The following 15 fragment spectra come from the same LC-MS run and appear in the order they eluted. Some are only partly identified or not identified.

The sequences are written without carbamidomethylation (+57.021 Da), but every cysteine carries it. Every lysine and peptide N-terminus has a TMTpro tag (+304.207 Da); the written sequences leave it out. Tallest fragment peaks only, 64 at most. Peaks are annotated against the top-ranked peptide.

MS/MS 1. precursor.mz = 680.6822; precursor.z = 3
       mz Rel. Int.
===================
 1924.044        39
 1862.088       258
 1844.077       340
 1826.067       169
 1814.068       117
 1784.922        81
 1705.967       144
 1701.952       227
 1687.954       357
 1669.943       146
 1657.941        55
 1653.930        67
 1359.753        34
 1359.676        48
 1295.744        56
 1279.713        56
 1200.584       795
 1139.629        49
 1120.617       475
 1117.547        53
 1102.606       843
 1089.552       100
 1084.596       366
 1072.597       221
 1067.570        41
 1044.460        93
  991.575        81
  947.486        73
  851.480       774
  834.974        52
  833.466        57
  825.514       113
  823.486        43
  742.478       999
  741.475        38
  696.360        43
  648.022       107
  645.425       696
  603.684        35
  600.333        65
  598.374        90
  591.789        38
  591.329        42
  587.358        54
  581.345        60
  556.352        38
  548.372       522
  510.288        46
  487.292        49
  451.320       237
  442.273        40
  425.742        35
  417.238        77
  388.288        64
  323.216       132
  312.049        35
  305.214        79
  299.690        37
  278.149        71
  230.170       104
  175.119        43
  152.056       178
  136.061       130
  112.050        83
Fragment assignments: 451.320 is y1; 548.372 is y2; 645.425 is y3; 323.216 is y3 2+; 742.478 is y4; 442.273 is b1; 598.374 is b2; 299.690 is b2 2+; 1117.547 is b7; 825.514 is y5-H3PO4; 581.345 is b2-NH3; 851.480 is b5-H3PO4; 510.288 is b7-H3PO4 2+; 1200.584 is b8-H3PO4; 1089.552 is a7; 648.022 is parent-H3PO4 3+; 305.214 is tag ion
Ranking:
1) HRPSS[Phospho]PAT[Phospho]PPPK | 85%
2) HRPS[Phospho]SPAT[Phospho]PPPK | 10%
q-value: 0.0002; Measured neutral mass: 2039.025 Da

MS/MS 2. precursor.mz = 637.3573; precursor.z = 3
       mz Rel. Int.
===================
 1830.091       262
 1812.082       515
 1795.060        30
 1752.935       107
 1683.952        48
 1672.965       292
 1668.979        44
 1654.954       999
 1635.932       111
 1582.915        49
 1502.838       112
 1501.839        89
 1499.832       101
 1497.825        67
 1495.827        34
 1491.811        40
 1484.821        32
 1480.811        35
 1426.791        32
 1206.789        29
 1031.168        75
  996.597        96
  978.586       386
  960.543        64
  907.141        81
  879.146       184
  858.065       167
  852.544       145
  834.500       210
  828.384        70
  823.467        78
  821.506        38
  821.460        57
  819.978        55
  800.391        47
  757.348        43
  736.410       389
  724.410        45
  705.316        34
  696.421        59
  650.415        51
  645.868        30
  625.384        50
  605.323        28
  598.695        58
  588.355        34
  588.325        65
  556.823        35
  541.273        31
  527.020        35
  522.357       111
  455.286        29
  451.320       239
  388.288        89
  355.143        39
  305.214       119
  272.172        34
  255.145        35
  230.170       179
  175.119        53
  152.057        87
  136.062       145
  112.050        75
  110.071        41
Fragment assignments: 451.320 is y1; 522.357 is y2; 650.415 is y3; 834.500 is y5; 852.544 is b2; 455.286 is b3 2+; 960.543 is y7-H3PO4; 978.586 is b4-H3PO4; 645.868 is b7-H3PO4 2+; 305.214 is tag ion
Ranking:
1) KDGS[Phospho]PSQAK | 85%
2) KDGSPS[Phospho]QAK | 10%
Measured neutral mass: 1909.050 Da

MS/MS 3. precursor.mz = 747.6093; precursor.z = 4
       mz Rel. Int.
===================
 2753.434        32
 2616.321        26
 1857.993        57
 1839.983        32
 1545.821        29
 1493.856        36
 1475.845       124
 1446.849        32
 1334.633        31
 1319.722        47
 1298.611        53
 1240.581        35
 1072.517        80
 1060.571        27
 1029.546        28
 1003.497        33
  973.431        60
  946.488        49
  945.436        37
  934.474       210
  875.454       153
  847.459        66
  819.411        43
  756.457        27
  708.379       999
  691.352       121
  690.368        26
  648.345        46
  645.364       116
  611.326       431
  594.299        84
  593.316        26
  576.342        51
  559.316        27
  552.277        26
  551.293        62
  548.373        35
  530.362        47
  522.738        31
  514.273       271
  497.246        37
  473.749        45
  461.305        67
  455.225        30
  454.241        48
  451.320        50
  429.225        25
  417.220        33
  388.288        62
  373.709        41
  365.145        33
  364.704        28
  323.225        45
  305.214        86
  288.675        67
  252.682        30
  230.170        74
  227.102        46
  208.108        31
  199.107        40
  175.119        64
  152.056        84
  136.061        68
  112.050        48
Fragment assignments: 175.119 is y1; 417.220 is y4; 514.273 is y5; 611.326 is y6; 708.379 is y7; 934.474 is y9; 1072.517 is y17 2+; 576.342 is b2; 288.675 is b2 2+; 973.431 is b5; 522.738 is b6 2+; 497.246 is y5-NH3; 594.299 is y6-NH3; 691.352 is y7-NH3; 819.411 is y8-H2O; 1003.497 is y10-H3PO4; 559.316 is b2-NH3; 645.364 is b3-H3PO4; 373.709 is b4-H3PO4 2+; 875.454 is b5-H3PO4; 946.488 is b6-H3PO4; 473.749 is b6-H3PO4 2+; 1475.845 is b8-H3PO4; 945.436 is a5; 199.107 is int(PE-CO); 227.102 is int(PE); 530.362 is int(PK); 756.457 is int(PKPE); 305.214 is tag ion
Ranking:
1) RDS[Phospho]TEAPKPESS[Phospho]PEPPPGQGR | 70%
2) RDST[Phospho]EAPKPESS[Phospho]PEPPPGQGR | 15%
3) RDS[Phospho]TEAPKPES[Phospho]SPEPPPGQGR | 10%
Measured neutral mass: 2986.408 Da

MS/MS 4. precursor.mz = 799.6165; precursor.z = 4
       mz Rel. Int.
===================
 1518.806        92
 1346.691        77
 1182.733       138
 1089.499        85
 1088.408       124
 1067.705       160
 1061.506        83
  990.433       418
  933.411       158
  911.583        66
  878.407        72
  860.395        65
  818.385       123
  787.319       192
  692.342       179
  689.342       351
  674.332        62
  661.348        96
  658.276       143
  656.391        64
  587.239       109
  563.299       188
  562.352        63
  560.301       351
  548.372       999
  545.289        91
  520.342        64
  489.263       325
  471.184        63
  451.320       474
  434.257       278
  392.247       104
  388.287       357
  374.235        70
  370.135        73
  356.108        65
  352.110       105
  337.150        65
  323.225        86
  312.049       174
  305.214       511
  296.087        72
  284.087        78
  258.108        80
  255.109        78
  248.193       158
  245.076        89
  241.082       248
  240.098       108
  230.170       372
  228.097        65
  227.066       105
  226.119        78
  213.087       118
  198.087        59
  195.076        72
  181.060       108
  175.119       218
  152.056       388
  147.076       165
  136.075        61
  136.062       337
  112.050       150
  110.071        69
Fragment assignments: 451.320 is y1; 548.372 is y2; 1067.705 is y4; 1182.733 is y5; 656.391 is y6 2+; 587.239 is b2; 658.276 is b3; 787.319 is b4; 1088.408 is b7; 489.263 is b2-H3PO4; 560.301 is b3-H3PO4; 689.342 is b4-H3PO4; 818.385 is b5-H3PO4; 933.411 is b6-H3PO4; 990.433 is b7-H3PO4; 1089.499 is b8-H3PO4; 305.214 is tag ion
Ranking:
1) S[Phospho]DAEEDGVTGS[Phospho]QDEEDSKPK | 60%
2) S[Phospho]DAEEDGVT[Phospho]GSQDEEDSKPK | 40%
Measured neutral mass: 3194.437 Da

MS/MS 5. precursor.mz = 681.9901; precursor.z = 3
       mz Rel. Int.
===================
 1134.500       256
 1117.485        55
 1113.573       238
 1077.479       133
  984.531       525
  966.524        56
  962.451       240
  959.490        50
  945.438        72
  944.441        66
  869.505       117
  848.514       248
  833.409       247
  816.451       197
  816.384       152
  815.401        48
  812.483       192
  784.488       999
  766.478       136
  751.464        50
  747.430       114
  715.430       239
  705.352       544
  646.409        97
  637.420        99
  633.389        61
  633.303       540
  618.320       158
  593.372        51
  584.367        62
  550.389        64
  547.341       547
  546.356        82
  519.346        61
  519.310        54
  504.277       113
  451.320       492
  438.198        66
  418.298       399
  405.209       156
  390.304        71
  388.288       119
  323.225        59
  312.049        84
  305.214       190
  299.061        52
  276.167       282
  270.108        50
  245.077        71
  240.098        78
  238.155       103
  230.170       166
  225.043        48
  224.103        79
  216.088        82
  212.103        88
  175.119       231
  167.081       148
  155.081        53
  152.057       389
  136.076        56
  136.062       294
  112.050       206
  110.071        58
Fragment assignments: 175.119 is y1; 276.167 is y2; 405.209 is y3; 504.277 is y4; 618.320 is y5; 705.352 is y6; 833.409 is y7; 962.451 is y8; 1077.479 is y9; 1134.500 is y10; 418.298 is b1; 547.341 is b2; 646.409 is b3; 815.401 is y7-H2O; 816.384 is y7-NH3; 944.441 is y8-H2O; 715.430 is b4-H3PO4; 812.483 is b5-H3PO4; 869.505 is b6-H3PO4; 984.531 is b7-H3PO4; 1113.573 is b8-H3PO4; 390.304 is a1; 519.346 is a2; 155.081 is int(PG); 245.077 is int(DE); 270.108 is int(PGD); 305.214 is tag ion; 945.438 is y8-H2O M+1
Ranking:
1) LEVS[Phospho]PGDEQSNVETR | 99%
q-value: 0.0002; Measured neutral mass: 2042.948 Da

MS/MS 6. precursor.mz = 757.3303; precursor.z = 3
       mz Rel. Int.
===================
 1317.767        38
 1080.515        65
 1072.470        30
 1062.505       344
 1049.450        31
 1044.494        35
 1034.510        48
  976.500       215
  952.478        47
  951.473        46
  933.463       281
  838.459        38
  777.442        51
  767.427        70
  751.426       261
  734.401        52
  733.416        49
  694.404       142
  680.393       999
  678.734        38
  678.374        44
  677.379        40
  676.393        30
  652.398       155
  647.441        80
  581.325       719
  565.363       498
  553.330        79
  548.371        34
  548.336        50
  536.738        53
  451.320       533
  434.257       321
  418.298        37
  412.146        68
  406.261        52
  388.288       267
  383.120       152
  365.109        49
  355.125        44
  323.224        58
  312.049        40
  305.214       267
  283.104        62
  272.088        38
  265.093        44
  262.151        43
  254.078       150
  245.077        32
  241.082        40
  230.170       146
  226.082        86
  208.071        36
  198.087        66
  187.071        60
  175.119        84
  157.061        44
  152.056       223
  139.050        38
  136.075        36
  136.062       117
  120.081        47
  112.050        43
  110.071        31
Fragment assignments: 451.320 is y1; 565.363 is y2; 694.404 is y3; 751.426 is y4; 838.459 is y5; 434.257 is b1; 581.325 is b2; 680.393 is b3; 767.427 is b4; 1049.450 is b6; 548.336 is y2-NH3; 676.393 is y3-H2O; 677.379 is y3-NH3; 733.416 is y4-H2O; 734.401 is y4-NH3; 951.473 is b6-H3PO4; 1080.515 is b7-H3PO4; 406.261 is a1; 553.330 is a2; 652.398 is a3; 187.071 is int(GE); 245.077 is int(DE); 120.081 is F immonium; 305.214 is tag ion; 952.478 is b6-H3PO4 M+1
Ranking:
1) EFVSS[Phospho]DES[Phospho]SSGENK | 55%
2) EFVSS[Phospho]DESS[Phospho]SGENK | 40%
Measured neutral mass: 2268.969 Da

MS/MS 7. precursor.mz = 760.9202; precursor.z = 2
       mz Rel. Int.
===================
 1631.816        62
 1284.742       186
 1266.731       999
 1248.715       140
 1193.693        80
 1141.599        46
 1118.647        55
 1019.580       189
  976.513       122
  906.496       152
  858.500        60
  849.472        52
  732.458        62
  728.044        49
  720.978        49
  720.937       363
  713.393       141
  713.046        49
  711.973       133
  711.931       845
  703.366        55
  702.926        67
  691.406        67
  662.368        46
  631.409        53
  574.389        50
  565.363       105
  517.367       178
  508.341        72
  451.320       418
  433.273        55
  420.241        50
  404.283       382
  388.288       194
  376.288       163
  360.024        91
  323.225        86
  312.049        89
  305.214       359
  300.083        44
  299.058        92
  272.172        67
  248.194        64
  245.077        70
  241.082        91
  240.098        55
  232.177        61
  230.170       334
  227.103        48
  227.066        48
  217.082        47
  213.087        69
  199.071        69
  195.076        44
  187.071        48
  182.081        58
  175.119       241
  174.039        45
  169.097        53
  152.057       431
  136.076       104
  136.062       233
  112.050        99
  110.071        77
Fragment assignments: 451.320 is y1; 508.341 is y2; 565.363 is y3; 404.283 is b1; 517.367 is b2; 574.389 is b3; 631.409 is b4; 732.458 is b5; 691.406 is y5-H3PO4; 849.472 is y7-H3PO4; 906.496 is y8-H3PO4; 1019.580 is y9-H3PO4; 858.500 is b7-H3PO4; 376.288 is a1; 711.931 is parent-H3PO4 2+; 305.214 is tag ion
Ranking:
1) VLGGTGS[Phospho]GGK | 98%
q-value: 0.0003; Measured neutral mass: 1519.826 Da

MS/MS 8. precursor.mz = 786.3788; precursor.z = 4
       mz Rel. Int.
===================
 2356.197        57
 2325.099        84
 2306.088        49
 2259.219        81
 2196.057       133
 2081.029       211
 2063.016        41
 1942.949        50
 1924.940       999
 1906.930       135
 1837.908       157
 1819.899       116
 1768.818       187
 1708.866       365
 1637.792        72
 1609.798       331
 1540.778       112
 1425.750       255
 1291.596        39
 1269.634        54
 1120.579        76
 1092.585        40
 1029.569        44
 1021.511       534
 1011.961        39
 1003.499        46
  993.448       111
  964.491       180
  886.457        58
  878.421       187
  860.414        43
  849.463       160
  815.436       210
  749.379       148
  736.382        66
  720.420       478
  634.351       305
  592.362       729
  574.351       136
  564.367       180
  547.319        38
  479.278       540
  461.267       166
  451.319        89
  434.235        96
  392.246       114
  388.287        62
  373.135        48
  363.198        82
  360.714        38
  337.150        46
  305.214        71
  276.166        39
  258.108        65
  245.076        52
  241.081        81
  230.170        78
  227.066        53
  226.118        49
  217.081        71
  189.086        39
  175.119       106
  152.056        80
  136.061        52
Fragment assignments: 175.119 is y1; 276.166 is y2; 363.198 is y3; 434.235 is y4; 547.319 is y5; 634.351 is y6; 749.379 is y7; 878.421 is y8; 993.448 is y9; 1425.750 is y10; 1540.778 is y11; 1011.961 is y15 2+; 392.246 is b1; 479.278 is b2; 592.362 is b3; 720.420 is b4; 849.463 is b5; 964.491 is b6; 1021.511 is b7; 1120.579 is b8; 860.414 is y8-H2O; 1609.798 is y12-H3PO4; 1708.866 is y13-H3PO4; 1837.908 is y14-H3PO4; 1924.940 is y15-H3PO4; 2081.029 is y17-H3PO4; 2196.057 is y18-H3PO4; 2325.099 is y19-H3PO4; 461.267 is b2-H2O; 574.351 is b3-H2O; 1003.499 is b7-H2O; 564.367 is a3; 1092.585 is a8; 189.086 is int(ST); 217.081 is int(SE); 227.066 is int(ED-H2O); 245.076 is int(ED); 258.108 is int(QE); 373.135 is int(QED); 305.214 is tag ion
Ranking:
1) SSIQEDGVSEVS[Phospho]DKDEDSLASTR | 95%
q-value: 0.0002; Measured neutral mass: 3141.486 Da

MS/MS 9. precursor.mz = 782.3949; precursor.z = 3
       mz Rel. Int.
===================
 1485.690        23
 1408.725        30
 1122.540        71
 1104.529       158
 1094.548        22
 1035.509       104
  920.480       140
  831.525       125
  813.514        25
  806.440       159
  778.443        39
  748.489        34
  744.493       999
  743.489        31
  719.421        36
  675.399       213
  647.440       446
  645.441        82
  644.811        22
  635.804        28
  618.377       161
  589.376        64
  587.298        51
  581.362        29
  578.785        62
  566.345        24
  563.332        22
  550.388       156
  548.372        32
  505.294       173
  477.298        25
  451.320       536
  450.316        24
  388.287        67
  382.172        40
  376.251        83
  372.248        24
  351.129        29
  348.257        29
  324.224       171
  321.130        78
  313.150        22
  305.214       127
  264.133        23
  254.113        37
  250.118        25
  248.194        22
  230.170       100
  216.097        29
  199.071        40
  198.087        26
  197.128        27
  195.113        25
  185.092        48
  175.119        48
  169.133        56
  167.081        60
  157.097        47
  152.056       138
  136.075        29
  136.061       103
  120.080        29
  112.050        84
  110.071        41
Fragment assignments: 451.320 is y1; 550.388 is y2; 647.440 is y3; 324.224 is y3 2+; 744.493 is y4; 831.525 is y5; 376.251 is b1; 505.294 is b2; 618.377 is b3; 675.399 is b4; 806.440 is b5; 920.480 is b6; 1035.509 is b7; 1122.540 is b8; 813.514 is y5-H2O; 563.332 is y8-H3PO4 2+; 1104.529 is b8-H2O; 348.257 is a1; 477.298 is a2; 778.443 is a5; 1094.548 is a8; 157.097 is int(SP-CO); 167.081 is int(SP-H2O); 169.133 is int(PV-CO); 185.092 is int(SP); 195.113 is int(PP); 197.128 is int(PV); 198.087 is int(QS-H2O); 216.097 is int(QS); 313.150 is int(QSP); 305.214 is tag ion
Ranking:
1) AELGMNDSPS[Phospho]QSPPVK | 95%
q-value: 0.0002; Measured neutral mass: 2344.163 Da

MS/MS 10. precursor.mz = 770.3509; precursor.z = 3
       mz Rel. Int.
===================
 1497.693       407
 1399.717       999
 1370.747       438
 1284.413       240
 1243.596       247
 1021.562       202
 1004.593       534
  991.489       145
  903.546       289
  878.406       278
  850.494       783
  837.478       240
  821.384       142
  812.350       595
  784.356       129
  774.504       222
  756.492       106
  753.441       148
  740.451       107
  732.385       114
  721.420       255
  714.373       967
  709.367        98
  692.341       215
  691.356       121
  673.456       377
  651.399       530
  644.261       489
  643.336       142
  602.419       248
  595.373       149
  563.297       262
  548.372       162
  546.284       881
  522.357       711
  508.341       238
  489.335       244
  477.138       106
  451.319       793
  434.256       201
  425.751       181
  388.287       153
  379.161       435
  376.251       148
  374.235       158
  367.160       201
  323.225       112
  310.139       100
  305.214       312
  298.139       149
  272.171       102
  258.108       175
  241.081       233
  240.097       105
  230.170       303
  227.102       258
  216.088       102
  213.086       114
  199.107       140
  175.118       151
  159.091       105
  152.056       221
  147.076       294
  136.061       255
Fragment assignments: 451.319 is y1; 522.357 is y2; 651.399 is y3; 837.478 is y4; 1021.562 is y6; 1497.693 is y10; 644.261 is b3; 812.350 is b5; 1399.717 is y10-H3PO4; 546.284 is b3-H3PO4; 643.336 is b4-H3PO4; 714.373 is b5-H3PO4; 784.356 is a5; 310.139 is int(PPD); 477.138 is int(PPDS[Phospho]); 159.091 is W immonium; 305.214 is tag ion
Ranking:
1) S[Phospho]GDPAPPDS[Phospho]PSWEAK | 98%
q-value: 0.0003; Measured neutral mass: 2308.031 Da

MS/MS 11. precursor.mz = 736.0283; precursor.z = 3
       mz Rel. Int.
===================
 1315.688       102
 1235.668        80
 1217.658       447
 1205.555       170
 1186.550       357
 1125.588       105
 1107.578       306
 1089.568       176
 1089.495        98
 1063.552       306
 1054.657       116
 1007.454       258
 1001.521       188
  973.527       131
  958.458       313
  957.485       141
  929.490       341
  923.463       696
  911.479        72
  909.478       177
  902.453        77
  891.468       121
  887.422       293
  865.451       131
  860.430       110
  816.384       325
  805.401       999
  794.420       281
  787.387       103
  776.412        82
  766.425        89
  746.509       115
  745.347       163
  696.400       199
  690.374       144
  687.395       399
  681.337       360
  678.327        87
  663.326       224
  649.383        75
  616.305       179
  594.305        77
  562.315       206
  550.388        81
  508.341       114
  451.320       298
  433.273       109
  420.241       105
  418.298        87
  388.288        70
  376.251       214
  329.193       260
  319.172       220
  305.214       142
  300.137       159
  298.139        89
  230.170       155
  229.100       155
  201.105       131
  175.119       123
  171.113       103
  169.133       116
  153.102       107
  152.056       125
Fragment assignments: 175.119 is y1; 329.193 is y3; 1007.454 is y9; 1205.555 is y11; 376.251 is b1; 433.273 is b2; 562.315 is b3; 690.374 is b4; 805.401 is b5; 902.453 is b6; 1001.521 is b7; 909.478 is y9-H3PO4; 1107.578 is y11-H3PO4; 787.387 is b5-H2O; 973.527 is a7; 298.139 is int(PAE); 305.214 is tag ion
Ranking:
1) AGEQDPVPTPAELTS[Phospho]PGR | 85%
2) AGEQDPVPTPAELT[Phospho]SPGR | 15%
Measured neutral mass: 2205.063 Da

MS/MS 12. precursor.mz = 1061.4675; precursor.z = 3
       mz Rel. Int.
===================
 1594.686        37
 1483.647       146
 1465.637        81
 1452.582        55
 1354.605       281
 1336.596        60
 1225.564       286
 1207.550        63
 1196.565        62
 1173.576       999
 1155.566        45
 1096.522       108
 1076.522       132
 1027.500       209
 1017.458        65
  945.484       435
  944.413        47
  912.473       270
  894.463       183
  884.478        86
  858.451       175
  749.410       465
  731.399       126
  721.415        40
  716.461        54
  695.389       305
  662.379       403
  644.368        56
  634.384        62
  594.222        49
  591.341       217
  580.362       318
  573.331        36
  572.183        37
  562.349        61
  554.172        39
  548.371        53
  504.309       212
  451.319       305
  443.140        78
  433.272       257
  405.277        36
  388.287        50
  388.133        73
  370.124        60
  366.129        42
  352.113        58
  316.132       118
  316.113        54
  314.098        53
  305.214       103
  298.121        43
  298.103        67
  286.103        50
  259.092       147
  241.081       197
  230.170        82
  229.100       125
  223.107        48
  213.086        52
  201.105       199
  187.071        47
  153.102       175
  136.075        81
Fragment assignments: 451.319 is y1; 580.362 is y2; 695.389 is y3; 858.451 is y4; 945.484 is y5; 1076.522 is y6; 1173.576 is y7; 433.272 is b1; 504.309 is b2; 591.341 is b3; 662.379 is b4; 749.410 is b5; 912.473 is b6; 1027.500 is b7; 1452.582 is b10; 562.349 is y2-H2O; 1155.566 is y7-H2O; 573.331 is b3-H2O; 644.368 is b4-H2O; 731.399 is b5-H2O; 894.463 is b6-H2O; 1096.522 is b8-H3PO4; 1225.564 is b9-H3PO4; 1354.605 is b10-H3PO4; 1483.647 is b11-H3PO4; 405.277 is a1; 634.384 is a4; 721.415 is a5; 884.478 is a6; 187.071 is int(EG); 201.105 is int(PM-CO); 229.100 is int(PM); 241.081 is int(EE-H2O); 259.092 is int(EE); 298.103 is int(EEG-H2O); 298.121 is int(PMS-H2O); 316.113 is int(EEG); 316.132 is int(PMS); 366.129 is int(SYD); 370.124 is int(EEE-H2O); 388.133 is int(EEE); 594.222 is int(PMSYD); 136.075 is Y immonium; 305.214 is tag ion
Ranking:
1) QASASYDS[Phospho]EEEEEGLPMSYDEK | 99%
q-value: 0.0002; Measured neutral mass: 3181.381 Da

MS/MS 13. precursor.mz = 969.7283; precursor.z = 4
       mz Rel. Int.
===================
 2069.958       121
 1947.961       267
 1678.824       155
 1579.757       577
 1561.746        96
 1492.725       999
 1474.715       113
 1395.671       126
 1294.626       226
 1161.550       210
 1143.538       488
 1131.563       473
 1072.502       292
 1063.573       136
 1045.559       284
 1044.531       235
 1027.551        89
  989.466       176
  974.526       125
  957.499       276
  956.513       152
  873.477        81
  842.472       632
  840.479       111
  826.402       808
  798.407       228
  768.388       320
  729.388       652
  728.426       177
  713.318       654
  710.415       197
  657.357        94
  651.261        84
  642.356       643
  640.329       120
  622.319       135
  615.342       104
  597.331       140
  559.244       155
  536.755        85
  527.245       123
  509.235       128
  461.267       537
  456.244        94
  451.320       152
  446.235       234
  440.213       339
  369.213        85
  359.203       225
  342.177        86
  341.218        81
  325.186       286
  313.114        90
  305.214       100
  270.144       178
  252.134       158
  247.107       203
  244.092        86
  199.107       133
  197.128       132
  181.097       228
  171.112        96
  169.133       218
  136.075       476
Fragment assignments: 359.203 is y3; 446.235 is y4; 642.356 is y6; 729.388 is y7; 842.472 is y8; 957.499 is y9; 1044.531 is y10; 1131.563 is y11; 1294.626 is y12; 1395.671 is y13; 1492.725 is y14; 1579.757 is y15; 1678.824 is y16; 1947.961 is y19; 559.244 is b2; 713.318 is b4; 826.402 is b5; 989.466 is b6; 1161.550 is b8; 342.177 is y3-NH3; 1474.715 is y14-H2O; 1561.746 is y15-H2O; 461.267 is b2-H3PO4; 615.342 is b4-H3PO4; 728.426 is b5-H3PO4; 1072.502 is b7-H2O; 1063.573 is b8-H3PO4; 1143.538 is b8-H2O; 798.407 is a5; 169.133 is int(PV-CO); 171.112 is int(GL); 181.097 is int(PT-H2O); 197.128 is int(PV); 199.107 is int(PT); 244.092 is int(QD); 252.134 is int(TAP-H2O); 270.144 is int(TAP); 325.186 is int(PVQ); 369.213 is int(TAPV); 440.213 is int(PVQD); 456.244 is int(PTAVS); 527.245 is int(PVQDS); 640.329 is int(PVQDSL); 651.261 is int(PTYSSD); 136.075 is Y immonium; 305.214 is tag ion
Ranking:
1) SS[Phospho]PGLYTAPVQDSLQPTAVSPTYSSDISPVSPSR | 85%
2) S[Phospho]SPGLYTAPVQDSLQPTAVSPTYSSDISPVSPSR | 15%
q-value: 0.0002; Measured neutral mass: 3874.884 Da

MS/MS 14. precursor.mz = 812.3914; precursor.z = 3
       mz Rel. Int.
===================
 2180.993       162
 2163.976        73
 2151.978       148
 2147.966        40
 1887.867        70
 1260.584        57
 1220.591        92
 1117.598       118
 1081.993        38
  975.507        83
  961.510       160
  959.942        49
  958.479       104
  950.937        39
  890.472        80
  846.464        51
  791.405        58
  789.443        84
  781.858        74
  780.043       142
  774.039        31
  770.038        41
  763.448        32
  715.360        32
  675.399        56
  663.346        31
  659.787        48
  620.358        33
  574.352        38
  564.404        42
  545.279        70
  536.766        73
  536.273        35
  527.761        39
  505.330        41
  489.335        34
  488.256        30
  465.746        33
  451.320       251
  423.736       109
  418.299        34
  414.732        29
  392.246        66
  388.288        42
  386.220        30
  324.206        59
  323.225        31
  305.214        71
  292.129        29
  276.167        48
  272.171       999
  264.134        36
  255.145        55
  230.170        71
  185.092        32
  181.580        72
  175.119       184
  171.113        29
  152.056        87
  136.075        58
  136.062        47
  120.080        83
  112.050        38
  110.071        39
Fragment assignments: 175.119 is y1; 272.171 is y2; 663.346 is y5; 791.405 is y6; 890.472 is y7; 961.510 is y8; 1117.598 is y10; 392.246 is b1; 505.330 is b2; 2163.976 is b17; 255.145 is y2-NH3; 574.352 is b3-H3PO4; 675.399 is b4-H3PO4; 789.443 is b5-H3PO4; 846.464 is b6-H3PO4; 975.507 is b7-H3PO4; 1220.591 is b9-H3PO4; 171.113 is int(VA); 264.134 is int(QY-CO); 292.129 is int(QY); 136.075 is Y immonium; 305.214 is tag ion
Ranking:
1) SLS[Phospho]TNGENMGVAVQYLDPR | 75%
2) SLST[Phospho]NGENMGVAVQYLDPR | 25%
Measured neutral mass: 2434.152 Da

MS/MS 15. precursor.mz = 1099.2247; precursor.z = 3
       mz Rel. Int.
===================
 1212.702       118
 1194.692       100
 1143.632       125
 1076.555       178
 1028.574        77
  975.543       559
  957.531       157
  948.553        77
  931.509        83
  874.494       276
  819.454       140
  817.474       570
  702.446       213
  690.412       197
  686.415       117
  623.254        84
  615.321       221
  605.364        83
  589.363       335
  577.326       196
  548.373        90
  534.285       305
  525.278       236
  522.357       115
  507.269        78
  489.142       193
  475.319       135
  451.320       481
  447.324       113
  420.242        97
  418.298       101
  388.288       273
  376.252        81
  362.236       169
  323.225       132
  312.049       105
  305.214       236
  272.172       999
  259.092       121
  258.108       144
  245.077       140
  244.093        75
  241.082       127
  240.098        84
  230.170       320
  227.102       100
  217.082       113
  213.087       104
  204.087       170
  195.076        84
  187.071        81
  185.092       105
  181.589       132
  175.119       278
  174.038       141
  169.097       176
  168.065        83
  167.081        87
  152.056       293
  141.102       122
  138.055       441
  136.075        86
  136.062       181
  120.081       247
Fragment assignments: 175.119 is y1; 272.172 is y2; 623.254 is y5; 362.236 is b1; 475.319 is b2; 589.363 is b3; 702.446 is b4; 817.474 is b5; 874.494 is b6; 975.543 is b7; 1143.632 is b9; 525.278 is y5-H3PO4; 1212.702 is y9-H3PO4; 957.531 is b7-H2O; 447.324 is a2; 120.081 is F immonium; 305.214 is tag ion
Ranking:
1) GLNLDGTPALSTLGGFS[Phospho]PASKPSS[Phospho]PR | 60%
2) GLNLDGTPALS[Phospho]TLGGFSPASKPSS[Phospho]PR | 10%
3) GLNLDGTPALST[Phospho]LGGFSPASKPSS[Phospho]PR | 5%
4) GLNLDGTPALSTLGGFS[Phospho]PASKPS[Phospho]SPR | 5%
Measured neutral mass: 3294.652 Da

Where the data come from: Material from Mus musculus was analysed. Cell lysis in SDS/TEAB, S-trap trypsin digestion, TMTpro labelling, basic pH fractionation into 12 concatenated fractions; part analysed as total proteome, rest Fe-NTA phosphopeptide enriched; nanoLC C18 120 min gradient, Orbitrap Eclipse DDA. Sample details: material: chondrocytes; extract: phosphopeptide enriched (Fe-NTA); fraction: 06. Proteins were digested with trypsin.